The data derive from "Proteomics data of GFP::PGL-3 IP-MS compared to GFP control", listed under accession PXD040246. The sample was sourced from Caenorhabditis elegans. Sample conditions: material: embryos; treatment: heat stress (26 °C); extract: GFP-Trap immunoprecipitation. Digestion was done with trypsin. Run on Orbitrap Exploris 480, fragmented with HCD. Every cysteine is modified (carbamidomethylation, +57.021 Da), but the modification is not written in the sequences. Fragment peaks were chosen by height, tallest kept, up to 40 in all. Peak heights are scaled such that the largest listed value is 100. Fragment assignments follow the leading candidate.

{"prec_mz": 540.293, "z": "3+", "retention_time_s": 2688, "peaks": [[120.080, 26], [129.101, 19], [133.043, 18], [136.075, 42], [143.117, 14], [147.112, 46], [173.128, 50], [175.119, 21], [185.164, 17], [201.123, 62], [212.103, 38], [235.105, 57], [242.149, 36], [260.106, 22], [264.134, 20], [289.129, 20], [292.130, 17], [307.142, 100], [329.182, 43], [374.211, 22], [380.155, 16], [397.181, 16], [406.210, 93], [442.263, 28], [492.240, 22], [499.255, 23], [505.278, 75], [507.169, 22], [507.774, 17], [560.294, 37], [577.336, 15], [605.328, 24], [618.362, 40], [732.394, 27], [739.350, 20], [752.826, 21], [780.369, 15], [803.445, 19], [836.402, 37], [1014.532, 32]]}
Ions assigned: y1+ +K = 147.112; y2+ +C = 307.142; y3+ +V = 406.210; y4+ +V = 505.278; y5+ +L = 618.362; y7+ +AN = 803.445; y9+ +PN = 1014.532; y9++ = 507.774; b2+ +IS = 201.123; b4+ +LQ = 442.263; b5+ +Y = 605.328; y1-H2O+ = 129.101; y2-H2O+ = 289.129; y9-NH3++ = 499.255; a2+ = 173.128; a5+ = 577.336; PN internal = 212.103; LQ internal = 242.149; VC internal = 260.106; QY-CO internal = 264.134; QY internal = 292.130; SLQ internal = 329.182; PNAN internal = 397.181; SLQY internal = 492.240; imm. C(cam) = 133.043; imm. Y = 136.075
Peptide: ISLQYPNANLVVCK (99%)
Molecular formula: C72H119N19O21S
Bonds covered: 9 of 13
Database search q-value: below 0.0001
Protein match: Argonaute protein wago-1 (wago-1, Q21770)
Residues: 402-415